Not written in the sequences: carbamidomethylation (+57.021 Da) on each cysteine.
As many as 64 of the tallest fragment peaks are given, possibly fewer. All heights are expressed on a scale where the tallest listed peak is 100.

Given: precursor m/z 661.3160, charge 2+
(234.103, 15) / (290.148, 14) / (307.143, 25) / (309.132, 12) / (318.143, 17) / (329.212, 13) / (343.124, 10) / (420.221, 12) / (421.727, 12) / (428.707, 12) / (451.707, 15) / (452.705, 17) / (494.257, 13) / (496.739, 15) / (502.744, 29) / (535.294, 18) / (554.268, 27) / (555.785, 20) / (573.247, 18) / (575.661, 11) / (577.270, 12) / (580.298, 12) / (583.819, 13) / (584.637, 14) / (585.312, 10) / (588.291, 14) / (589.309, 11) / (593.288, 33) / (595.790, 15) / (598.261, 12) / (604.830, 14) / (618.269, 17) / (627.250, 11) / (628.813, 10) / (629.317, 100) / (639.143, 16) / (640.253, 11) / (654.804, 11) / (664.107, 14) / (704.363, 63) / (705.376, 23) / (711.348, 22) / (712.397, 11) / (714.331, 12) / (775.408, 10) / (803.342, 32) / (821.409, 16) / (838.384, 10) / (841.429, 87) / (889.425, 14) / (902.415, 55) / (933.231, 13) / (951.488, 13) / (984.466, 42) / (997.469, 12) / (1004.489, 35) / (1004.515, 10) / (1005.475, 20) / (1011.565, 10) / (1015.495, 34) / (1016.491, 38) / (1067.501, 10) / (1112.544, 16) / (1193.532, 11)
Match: M[+15.9949]GLYHGQVLCK (confidence 0.99)
Molecular formula: C57H92N16O16S2 | Calculated mass: 1320.6319 Da | Share of listed intensity explained: 47% | Bonds covered: 6 of 10 | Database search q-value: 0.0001 | Observed mass: 1320.617 Da | Termini: one end was not made by the enzyme | Order not fixed by the main ion series: M1-L3, G6-Q7, C10-K11
Assignments: 307.143 y2 | 420.221 y3 | 704.363 y6 | 841.429 y7 | 1004.489 y8 | 502.744 y8++ | 318.143 b3 | 618.269 b5 | 803.342 b7 | 902.415 b8 | 451.707 b8++ | 1015.495 b9 | 554.268 b5-CH4SO | 997.469 b9-H2O | 290.148 a3 | 629.317 precursor-CH4SO++ | 1016.491 b9 isotope

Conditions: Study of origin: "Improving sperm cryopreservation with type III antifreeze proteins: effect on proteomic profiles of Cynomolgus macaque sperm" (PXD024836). Conditions of this sample: organism: Macaca fascicularis; material: sperm. Cleaved with trypsin. Note that the instrument was timsTOF Pro.